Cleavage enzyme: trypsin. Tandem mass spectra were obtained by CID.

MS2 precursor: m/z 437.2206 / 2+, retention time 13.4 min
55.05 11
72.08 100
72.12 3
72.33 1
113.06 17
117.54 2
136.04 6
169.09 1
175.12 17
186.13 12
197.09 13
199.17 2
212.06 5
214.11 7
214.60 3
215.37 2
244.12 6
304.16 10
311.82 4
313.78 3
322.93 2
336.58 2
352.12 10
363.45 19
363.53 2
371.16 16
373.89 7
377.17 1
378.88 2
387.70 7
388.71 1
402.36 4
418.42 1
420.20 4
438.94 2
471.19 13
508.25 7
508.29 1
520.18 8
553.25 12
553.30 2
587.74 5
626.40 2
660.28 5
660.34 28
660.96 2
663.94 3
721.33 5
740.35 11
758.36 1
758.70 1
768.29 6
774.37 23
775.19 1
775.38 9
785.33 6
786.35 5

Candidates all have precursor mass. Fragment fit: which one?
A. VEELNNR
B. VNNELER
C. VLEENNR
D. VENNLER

B, that is, VNNELER.

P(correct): 85%
Ions assigned: 72.08: V immonium, 660.34: y5+, 774.37: y6+, 175.12: y1+, 197.09: b2-NH3+, 186.13: a2+, 553.25: b5-NH3+, 304.16: y2+, 214.11: b2+